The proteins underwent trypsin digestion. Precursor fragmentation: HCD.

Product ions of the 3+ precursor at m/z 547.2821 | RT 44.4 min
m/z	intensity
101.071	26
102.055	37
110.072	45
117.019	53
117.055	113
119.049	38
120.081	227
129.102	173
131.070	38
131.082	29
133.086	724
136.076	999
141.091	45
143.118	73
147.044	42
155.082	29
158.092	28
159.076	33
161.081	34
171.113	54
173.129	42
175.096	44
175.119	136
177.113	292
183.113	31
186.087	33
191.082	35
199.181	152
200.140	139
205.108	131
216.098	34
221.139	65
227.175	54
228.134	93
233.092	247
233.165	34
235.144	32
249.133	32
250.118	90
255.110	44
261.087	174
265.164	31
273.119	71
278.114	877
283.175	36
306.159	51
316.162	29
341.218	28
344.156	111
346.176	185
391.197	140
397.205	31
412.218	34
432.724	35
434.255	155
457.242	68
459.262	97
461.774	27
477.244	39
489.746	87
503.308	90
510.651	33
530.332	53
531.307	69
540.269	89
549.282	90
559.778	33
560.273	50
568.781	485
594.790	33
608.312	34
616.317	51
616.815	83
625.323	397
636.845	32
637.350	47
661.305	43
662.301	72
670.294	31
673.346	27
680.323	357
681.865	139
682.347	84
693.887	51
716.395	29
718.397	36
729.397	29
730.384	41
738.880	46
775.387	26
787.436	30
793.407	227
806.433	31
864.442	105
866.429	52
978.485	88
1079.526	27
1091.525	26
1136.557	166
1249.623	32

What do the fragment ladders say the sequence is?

Precursor m/z 547.2821, charge 3+, neutral mass 1638.824 Da.

y ladder as read from the C-terminus, with water plus a proton (19.018) as the base:
y1 175.119: +156.101 = R
y2 306.159: +131.040 = M
y3 434.255: +128.096 = K
y4 549.282: +115.027 = D
y5 680.323: +131.041 = M
y6 793.407: +113.084 = L/I
y7 864.442: +71.035 = A
y8 978.485: +114.043 = N
y9 1079.526: +101.041 = T
y10 1136.557: +57.031 = G
MH+ exceeds the last y ion by 503.27, corresponding to an open gap

Reading from the N-terminal end, the b series starts at a proton (1.007):
b2 278.114: +277.107 = tentatively N + Y, order unknown
b3 391.197: +113.083 = L/I

Between the cleavages of b 391.197 and y 1136.557, by the precursor mass: 113.09 = L/I

Reading, N- to C-terminus: [277.107 Da]LLGTNALMDKMR (unresolved stretches are given as masses). I and L are not distinguished.

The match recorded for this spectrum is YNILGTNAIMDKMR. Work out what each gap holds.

277.107 Da is YN, whose residues add up to 277.106.
The whole peptide comes to 1638.822 Da, against 1638.824 measured.

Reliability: 0.99
Peak labels: int GT-CO 131.082; Imm-Y 136.076; int LG-CO 143.118; y1-NH3 158.092; int GT 159.076; int LG 171.113; y1 175.119; int NA 186.087; int IL-CO 199.181; int NI-CO 200.140; int TN 216.098; int IL 227.175; int NI 228.134; a2 250.118; int GTN-H2O 255.110; b2-NH3 261.087; int GTN 273.119; b2 278.114; y2 306.159; int NIL 341.218; int GTNA 344.156; b3 391.197; y6++ 397.205; y7++ 432.724; y3 434.255; y8++ 489.746; y9++ 540.269; y4 549.282; y10-H2O++ 559.778; y10-NH3++ 560.273; y10++ 568.781; y11-H2O++ 616.317; y11-NH3++ 616.815; y11++ 625.323; y12-NH3++ 673.346; y5 680.323; y12++ 681.865; y13++ 738.880; y6-H2O 775.387; y6 793.407; y7 864.442; y8 978.485; y9 1079.526; y10 1136.557